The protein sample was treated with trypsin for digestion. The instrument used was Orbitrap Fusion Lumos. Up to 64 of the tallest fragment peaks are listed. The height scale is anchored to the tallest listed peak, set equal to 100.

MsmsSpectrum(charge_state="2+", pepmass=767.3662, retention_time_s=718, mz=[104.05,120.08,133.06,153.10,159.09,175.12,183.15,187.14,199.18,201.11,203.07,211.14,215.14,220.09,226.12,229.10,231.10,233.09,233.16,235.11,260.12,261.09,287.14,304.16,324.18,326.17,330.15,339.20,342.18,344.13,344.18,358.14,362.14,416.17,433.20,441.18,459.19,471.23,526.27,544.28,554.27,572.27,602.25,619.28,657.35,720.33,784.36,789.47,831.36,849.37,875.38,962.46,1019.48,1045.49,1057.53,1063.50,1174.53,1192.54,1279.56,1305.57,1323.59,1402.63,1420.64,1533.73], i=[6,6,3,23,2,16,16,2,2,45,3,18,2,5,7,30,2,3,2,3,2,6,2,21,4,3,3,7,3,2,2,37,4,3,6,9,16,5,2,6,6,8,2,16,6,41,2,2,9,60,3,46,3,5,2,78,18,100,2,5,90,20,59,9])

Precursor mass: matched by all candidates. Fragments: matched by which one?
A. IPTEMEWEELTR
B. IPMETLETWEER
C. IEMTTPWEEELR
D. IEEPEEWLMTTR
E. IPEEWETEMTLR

Choose B, IPMETLETWEER. Matched b and y ions by option: 6 for A, 15 for B, 2 for C, 2 for D and 5 for E.

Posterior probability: 0.99
Interpreted peaks: 104.05 [imm(M)] | 159.09 [imm(W)] | 175.12 [y1] | 183.15 [a2] | 187.14 [int(TL-CO)] | 201.11 [int(PM-CO)] | 211.14 [b2] | 215.14 [int(TL)] | 229.10 [int(PM)] | 231.10 [int(ET)] | 233.09 [int(ME-CO)] | 261.09 [int(ME)] | 287.14 [y2-NH3] | 304.16 [y2] | 324.18 [b3-H2O] | 342.18 [b3] | 344.13 [int(MET-H2O)] | 358.14 [int(PME)] | 362.14 [int(MET)] | 416.17 [y3-NH3] | 433.20 [y3] | 459.19 [int(PMET)] | 471.23 [b4] | 544.28 [a5] | 554.27 [b5-H2O] | 572.27 [b5] | 619.28 [y4] | 720.33 [y5] | 831.36 [y6-H2O] | 849.37 [y6] | 962.46 [y7] | 1045.49 [y8-H2O] | 1063.50 [y8] | 1174.53 [y9-H2O] | 1192.54 [y9] | 1305.57 [y10-H2O] | 1323.59 [y10] | 1402.63 [y11-H2O] | 1420.64 [y11] | 1533.73 [precursor]